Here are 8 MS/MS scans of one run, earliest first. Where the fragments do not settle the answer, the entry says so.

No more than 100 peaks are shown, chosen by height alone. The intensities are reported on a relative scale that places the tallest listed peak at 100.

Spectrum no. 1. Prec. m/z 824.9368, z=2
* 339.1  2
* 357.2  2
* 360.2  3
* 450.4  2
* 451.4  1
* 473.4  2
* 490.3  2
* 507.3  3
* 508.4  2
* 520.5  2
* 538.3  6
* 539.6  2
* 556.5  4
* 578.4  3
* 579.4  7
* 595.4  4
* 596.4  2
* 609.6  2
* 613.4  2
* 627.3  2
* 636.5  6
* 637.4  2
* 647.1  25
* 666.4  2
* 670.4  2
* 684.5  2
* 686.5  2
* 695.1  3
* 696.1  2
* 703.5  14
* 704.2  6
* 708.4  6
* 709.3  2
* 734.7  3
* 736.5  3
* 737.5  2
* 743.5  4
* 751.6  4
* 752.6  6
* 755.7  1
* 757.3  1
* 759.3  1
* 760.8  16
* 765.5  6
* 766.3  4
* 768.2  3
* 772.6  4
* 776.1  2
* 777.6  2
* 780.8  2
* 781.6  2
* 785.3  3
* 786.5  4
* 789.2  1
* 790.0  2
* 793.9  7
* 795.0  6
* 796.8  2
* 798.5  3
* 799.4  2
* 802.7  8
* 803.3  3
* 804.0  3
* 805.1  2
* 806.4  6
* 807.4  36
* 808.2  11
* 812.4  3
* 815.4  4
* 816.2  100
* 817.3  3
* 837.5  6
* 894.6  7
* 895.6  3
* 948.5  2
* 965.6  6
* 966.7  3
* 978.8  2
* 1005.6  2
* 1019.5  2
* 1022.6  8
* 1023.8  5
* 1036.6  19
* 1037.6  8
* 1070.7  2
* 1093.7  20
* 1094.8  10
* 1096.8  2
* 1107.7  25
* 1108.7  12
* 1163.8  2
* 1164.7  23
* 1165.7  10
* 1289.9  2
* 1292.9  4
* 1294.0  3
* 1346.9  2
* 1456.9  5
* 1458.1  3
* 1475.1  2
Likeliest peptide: none found

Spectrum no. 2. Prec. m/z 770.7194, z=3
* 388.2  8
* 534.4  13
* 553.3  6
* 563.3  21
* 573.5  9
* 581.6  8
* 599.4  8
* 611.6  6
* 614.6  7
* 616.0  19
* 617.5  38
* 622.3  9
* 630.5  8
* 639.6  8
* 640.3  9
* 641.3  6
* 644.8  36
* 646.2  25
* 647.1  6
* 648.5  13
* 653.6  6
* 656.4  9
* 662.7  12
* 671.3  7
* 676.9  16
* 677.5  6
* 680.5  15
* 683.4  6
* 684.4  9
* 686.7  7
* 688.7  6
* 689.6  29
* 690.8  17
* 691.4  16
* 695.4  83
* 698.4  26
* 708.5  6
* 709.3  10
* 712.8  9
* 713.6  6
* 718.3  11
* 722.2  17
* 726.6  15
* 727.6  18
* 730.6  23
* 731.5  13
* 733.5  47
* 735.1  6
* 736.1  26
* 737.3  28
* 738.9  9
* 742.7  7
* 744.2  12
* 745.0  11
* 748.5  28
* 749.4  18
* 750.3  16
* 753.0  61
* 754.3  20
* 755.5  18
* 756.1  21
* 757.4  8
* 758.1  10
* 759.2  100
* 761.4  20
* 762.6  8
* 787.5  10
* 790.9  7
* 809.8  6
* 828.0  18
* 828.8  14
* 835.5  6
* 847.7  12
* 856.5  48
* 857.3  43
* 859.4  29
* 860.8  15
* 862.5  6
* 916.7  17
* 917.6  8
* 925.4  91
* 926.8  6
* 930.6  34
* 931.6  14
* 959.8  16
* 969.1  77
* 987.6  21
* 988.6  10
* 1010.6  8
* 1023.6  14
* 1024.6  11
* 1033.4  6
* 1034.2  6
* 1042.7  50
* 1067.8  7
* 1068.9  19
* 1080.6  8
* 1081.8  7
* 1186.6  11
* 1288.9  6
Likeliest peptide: LNFSHGTH[+57.0215]EYHAETIKNVR 55%; alternatively LNFSHGTHE[+57.0215]YHAETIKNVR 15%; alternatively other 30%
Ion assignments (top candidate):
388.2 y3
730.6 y6
859.4 y7
930.6 y8
1067.8 y9
534.4 y9(2+)
616.0 y10(2+)
680.5 y11(2+)
828.0 y13(2+)
856.5 y14(2+)
925.4 y15(2+)
695.4 y17(3+)
733.5 y18(3+)
599.4 b5
656.4 b6
757.4 b7
1080.6 b9
622.3 b10(2+)
726.6 b12(2+)
790.9 b13(2+)
1068.9 b18(2+)
731.5 y6+i
931.6 y8+i

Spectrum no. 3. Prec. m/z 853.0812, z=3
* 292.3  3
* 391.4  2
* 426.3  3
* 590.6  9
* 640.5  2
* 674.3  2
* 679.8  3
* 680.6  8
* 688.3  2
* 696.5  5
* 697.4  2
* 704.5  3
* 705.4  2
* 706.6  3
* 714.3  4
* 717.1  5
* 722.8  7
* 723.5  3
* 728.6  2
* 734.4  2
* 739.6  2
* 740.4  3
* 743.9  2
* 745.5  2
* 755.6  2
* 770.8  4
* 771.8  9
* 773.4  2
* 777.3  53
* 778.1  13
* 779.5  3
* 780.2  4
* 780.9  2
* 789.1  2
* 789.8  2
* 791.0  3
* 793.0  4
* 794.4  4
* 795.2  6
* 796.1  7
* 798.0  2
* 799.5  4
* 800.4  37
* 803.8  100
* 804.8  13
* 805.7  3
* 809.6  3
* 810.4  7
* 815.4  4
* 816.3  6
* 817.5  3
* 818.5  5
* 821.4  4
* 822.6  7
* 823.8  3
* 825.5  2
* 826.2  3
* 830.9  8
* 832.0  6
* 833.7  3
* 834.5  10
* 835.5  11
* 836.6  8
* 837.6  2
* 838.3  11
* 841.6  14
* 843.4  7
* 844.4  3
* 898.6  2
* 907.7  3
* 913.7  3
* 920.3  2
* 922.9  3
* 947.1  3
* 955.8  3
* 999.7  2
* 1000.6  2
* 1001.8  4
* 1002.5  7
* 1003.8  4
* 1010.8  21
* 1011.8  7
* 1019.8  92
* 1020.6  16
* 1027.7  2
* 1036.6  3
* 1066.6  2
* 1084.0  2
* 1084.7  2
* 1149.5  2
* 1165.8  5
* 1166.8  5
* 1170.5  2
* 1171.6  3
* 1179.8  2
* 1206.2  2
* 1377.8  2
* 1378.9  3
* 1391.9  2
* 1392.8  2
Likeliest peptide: LNYKPQ[+0.9840]EEYPDLSKHNNHMAK 65%; alternatively LN[+0.9840]YKPQEEYPDLSKHNNHMAK 5%; alternatively other 30%
Ion assignments (top candidate):
714.3 y6
1066.6 y9
590.6 y10(2+)
1019.8 y17(2+)
680.6 y17(3+)
1206.2 b20(2+)
1010.8 y17-18(2+)
771.8 y19-18(3+) or y19-17(3+)

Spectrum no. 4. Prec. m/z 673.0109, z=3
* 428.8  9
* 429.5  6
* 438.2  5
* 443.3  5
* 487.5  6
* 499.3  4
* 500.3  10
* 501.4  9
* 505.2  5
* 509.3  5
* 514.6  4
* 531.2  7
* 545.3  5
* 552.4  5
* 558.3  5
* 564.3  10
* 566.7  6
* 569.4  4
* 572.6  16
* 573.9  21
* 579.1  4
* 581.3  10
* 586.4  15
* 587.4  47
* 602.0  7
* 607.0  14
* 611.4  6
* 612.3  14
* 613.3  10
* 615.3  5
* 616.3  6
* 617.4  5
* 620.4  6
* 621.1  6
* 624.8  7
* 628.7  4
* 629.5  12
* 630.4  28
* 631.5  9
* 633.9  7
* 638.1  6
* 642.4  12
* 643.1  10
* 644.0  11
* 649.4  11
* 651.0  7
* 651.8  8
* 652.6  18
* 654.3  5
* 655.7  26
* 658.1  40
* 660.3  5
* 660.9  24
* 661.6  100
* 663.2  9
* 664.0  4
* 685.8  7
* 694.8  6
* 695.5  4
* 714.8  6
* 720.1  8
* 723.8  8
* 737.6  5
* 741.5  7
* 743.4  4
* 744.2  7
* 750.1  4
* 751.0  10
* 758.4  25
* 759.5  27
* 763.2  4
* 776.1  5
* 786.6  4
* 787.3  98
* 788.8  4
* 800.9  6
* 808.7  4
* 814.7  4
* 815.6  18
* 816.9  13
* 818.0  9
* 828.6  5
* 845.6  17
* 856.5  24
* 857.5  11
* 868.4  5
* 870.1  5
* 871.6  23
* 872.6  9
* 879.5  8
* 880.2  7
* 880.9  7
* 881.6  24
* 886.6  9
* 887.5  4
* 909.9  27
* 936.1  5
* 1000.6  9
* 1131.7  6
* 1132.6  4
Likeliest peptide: [+57.0215]-AQKDEEKMEIQEIQLK 25%; alternatively AQK[+57.0215]DEEKMEIQEIQLK 10%; alternatively other 65%
Ion assignments (top candidate):
871.6 y7
1000.6 y8
1131.7 y9
816.9 y13(2+)
500.3 b4
629.5 b5
886.6 b7
509.3 b8(2+)
573.9 b9(2+)
815.6 b13(2+)
879.5 b14(2+)
612.3 b5-17
758.4 b6 or y6
872.6 y7+i
887.5 b7+i
1132.6 y9+i

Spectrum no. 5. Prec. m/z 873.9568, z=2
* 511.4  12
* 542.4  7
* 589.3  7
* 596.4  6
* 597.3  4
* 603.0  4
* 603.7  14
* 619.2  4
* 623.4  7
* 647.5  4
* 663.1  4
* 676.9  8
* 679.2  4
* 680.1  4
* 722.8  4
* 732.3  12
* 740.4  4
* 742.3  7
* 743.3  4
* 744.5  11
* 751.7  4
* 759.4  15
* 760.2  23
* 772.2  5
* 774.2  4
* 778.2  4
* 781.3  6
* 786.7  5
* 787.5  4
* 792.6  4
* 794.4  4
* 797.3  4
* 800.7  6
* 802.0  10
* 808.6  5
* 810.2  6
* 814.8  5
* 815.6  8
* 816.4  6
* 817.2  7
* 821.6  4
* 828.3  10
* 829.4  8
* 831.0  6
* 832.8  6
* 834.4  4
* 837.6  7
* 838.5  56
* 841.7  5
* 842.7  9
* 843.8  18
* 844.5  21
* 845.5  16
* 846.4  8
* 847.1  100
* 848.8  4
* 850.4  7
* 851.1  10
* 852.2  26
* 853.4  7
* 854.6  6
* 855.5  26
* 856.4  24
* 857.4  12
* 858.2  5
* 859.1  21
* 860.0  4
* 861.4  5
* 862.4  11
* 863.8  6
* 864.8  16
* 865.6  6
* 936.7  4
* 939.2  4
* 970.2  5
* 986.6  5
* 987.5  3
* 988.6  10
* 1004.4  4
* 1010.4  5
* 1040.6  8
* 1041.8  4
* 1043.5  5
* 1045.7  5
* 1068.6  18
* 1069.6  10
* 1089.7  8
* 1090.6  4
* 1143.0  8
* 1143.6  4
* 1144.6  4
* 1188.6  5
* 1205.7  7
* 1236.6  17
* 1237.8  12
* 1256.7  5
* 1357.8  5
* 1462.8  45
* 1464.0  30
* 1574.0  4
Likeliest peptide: [+57.0215]-ARPEFTLPVHFYGR 70%; alternatively other 30%
Ion assignments:
542.4 y4
988.6 y8
1089.7 y9
1236.6 y10
1462.8 y12
511.4 b4
759.4 b6
1068.6 b9
1205.7 b10
603.7 b10(2+)
742.3 b6-17
855.5 b7-17
1188.6 b10-17
844.5 a7
864.8 p-18(2+)
743.3 b6-17+i
1069.6 b9+i
1090.6 y9+i
1464.0 y12+i

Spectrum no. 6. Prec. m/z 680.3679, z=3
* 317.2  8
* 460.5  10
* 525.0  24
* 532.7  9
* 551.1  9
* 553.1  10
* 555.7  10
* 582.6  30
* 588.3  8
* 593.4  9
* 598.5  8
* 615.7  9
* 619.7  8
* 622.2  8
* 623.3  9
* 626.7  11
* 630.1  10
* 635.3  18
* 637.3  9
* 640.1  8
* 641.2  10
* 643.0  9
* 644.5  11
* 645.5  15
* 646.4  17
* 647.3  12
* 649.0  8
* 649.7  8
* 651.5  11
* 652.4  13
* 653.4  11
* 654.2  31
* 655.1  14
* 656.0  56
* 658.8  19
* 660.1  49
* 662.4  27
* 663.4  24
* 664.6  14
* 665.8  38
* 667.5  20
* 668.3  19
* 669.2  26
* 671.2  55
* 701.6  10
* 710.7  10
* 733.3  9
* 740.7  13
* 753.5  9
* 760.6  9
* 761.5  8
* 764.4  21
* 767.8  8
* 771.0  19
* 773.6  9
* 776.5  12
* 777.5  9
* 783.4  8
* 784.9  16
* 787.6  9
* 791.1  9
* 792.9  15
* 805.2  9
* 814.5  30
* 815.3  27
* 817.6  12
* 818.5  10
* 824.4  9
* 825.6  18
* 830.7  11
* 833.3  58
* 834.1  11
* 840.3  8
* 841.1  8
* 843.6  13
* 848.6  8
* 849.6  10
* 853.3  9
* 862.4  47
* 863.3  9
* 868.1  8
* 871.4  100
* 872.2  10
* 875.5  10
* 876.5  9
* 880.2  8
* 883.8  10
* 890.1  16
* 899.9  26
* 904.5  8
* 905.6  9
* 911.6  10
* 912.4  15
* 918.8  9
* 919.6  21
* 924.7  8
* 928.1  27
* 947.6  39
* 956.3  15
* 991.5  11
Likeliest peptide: K[+57.0215]LLSYVDDEAFIRDVAK 40%; alternatively [+57.0215]-KLLSYVDDEAFIRDVAK 20%; alternatively other 40%
Ion assignments (top candidate):
317.2 y3
588.3 y5
848.6 y7
919.6 y8
460.5 y8(2+)
525.0 y9(2+)
771.0 y13(2+)
814.5 y14(2+)
871.4 y15(2+)
662.4 b5
991.5 b8
862.4 b14(2+)
911.6 b15(2+)

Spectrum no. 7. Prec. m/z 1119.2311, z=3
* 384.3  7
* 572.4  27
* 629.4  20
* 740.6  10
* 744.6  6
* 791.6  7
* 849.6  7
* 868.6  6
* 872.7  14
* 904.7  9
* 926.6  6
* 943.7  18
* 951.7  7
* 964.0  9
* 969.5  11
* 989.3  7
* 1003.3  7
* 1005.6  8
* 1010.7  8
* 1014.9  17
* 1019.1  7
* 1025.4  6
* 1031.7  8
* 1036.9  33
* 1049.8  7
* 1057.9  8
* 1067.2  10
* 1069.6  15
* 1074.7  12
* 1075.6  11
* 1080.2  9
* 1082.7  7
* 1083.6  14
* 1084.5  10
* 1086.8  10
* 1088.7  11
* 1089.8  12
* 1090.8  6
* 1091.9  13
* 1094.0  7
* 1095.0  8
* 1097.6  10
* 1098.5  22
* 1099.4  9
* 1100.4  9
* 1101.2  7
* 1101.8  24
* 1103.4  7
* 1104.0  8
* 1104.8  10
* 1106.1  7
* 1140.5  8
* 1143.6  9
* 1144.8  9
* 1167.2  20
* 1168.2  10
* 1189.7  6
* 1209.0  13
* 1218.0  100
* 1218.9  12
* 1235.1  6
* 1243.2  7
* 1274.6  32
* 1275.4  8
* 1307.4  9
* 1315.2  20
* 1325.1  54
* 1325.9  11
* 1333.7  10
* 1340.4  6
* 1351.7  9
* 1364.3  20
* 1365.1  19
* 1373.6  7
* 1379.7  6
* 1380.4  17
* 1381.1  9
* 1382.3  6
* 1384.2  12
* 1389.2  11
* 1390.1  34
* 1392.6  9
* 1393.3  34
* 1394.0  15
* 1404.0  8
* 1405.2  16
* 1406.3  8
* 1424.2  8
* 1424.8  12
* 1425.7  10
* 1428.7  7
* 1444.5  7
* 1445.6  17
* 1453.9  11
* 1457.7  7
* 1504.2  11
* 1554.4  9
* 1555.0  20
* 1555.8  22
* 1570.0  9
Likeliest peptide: TFTTQETITNAETAKEWFLEAAKD[+57.0215]PSAVAK 35%; alternatively TFTTQETITNAETAKEWFLEAAK[+57.0215]DPSAVAK 25%; alternatively TFTTQETITNAETAKEWFLEAAKDPSAVAK[+57.0215] 10%; alternatively other 30%
Ion assignments (top candidate):
572.4 y6
744.6 y7
872.7 y8
943.7 y9
1014.9 y10
1143.6 y11
1404.0 y13
1074.7 y19(2+)
1167.2 y21(2+)
1218.0 y22(2+)
1274.6 y23(2+)
1325.1 y24(2+)
969.5 y26(3+)
1504.2 y27(2+)
1003.3 y27(3+)
1554.4 y28(2+)
1036.9 y28(3+)
1570.0 b28(2+)
1444.5 y26-18(2+)
791.6 b7-18
904.7 b8-18

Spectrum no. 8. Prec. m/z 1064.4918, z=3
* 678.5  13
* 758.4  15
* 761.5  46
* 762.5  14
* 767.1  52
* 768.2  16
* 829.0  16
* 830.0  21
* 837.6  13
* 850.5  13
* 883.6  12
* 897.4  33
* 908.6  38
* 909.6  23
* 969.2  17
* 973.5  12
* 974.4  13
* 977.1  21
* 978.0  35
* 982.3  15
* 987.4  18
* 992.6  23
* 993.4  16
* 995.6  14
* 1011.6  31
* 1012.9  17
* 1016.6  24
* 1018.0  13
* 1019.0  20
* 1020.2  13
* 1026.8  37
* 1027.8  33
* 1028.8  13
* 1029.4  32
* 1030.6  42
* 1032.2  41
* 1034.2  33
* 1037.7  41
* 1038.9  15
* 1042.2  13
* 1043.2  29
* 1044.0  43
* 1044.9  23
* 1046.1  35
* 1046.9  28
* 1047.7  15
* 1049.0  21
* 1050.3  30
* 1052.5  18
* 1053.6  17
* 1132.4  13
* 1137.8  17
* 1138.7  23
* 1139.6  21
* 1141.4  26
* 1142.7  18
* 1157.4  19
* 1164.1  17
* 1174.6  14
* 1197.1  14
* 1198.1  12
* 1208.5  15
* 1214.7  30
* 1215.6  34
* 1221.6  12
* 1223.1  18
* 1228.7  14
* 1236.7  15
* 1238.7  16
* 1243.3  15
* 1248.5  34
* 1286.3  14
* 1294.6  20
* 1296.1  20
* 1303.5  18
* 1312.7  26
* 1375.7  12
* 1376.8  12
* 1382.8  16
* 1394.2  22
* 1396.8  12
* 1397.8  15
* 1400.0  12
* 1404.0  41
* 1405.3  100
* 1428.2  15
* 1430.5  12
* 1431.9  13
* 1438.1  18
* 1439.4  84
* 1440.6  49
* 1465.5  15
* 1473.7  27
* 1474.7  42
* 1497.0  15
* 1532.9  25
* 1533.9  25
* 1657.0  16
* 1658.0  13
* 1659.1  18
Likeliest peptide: TPLAGQQ[+0.9840]FTSRDDDPYC[+57.0215]VAC[+57.0215]FGELFAPK 60%; alternatively TPLAGQ[+0.9840]QFTSRDDDPYC[+57.0215]VAC[+57.0215]FGELFAPK 15%; alternatively other 25%
Ion assignments (top candidate):
761.5 y7
908.6 y8
1238.7 y11
830.0 y14(2+)
1174.6 y20(2+)
1248.5 y21(2+)
1312.7 y22(2+)
1376.8 y23(2+)
1405.3 y24(2+)
897.4 b16(2+)
1142.7 b20(2+)
1439.4 b25(2+)
1474.7 b26(2+)
762.5 y7+i
909.6 y8+i

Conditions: Species sampled: Mus musculus. Proteomic study of mouse soleus muscle under altered gravity (spaceflight, hypergravity and hindlimb unloading) to find gravity-responsive proteins linked to muscle and bone loss. Muscles from male C57BL/6J mice were analysed against matched controls, and soluble and insoluble protein fractions appear to have been measured separately. Peptides were generated by digestion with trypsin. Spectra were acquired by CID fragmentation; the instrument was LTQ Orbitrap Elite. Fragment tolerance: 0.5 m/z.